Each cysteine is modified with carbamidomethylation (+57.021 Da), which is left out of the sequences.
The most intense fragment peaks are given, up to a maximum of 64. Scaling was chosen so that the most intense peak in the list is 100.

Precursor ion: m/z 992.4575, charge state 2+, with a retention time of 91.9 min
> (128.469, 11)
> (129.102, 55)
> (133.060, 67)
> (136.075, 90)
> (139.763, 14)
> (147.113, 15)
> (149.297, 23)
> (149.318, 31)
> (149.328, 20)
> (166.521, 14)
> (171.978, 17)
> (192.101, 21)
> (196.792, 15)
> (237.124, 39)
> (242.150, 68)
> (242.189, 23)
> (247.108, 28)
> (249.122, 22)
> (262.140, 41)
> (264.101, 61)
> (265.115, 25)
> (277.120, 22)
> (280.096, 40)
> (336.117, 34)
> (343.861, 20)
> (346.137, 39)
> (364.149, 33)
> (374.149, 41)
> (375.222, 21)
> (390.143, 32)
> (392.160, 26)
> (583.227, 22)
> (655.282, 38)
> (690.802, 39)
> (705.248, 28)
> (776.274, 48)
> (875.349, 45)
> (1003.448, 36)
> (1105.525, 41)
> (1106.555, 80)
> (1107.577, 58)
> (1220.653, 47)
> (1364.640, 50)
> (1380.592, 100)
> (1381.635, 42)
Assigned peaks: 133.060 is y1 +N; 264.101 is y2 +M; 392.160 is y3 +Q; 277.120 is b2 +EF; 364.149 is b3 +S; 655.282 is b11 2+; 1380.592 is b12 +A; 690.802 is b12 2+; 374.149 is y3-H2O; 1003.448 is y9-NH3; 346.137 is b3-H2O; 249.122 is a2
Peptide call: EFSLKPM(ox)DSEEAVLQMN
Posterior probability: 0.90
Also possible: none found
PTMs: oxidation on M7 | Formula: C84H134N20O31S2 | Calculated monoisotopic mass: 1982.8965 Da | Precursor mass error: +2.0 ppm | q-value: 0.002 | Taxon: Staphylococcus aureus | Neutral mass: 1982.900 Da | Stretches of unproven order: E1-F2, L4-E11, V13-L14

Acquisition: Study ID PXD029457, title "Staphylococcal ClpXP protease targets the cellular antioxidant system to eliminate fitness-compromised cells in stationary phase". The analysed material came from Staphylococcus aureus. The study asks how Staphylococcus aureus maintains population fitness in stationary phase after growth with excess glucose, proposing that acetate-induced protein damage triggers ClpXP-dependent cell death by degrading antioxidant capacity. Proteomes of a clpP mutant and wild type were compared in stationary phase, with three biological replicates per group. Proteins were digested with trypsin. The measurements were made on Orbitrap Fusion Lumos.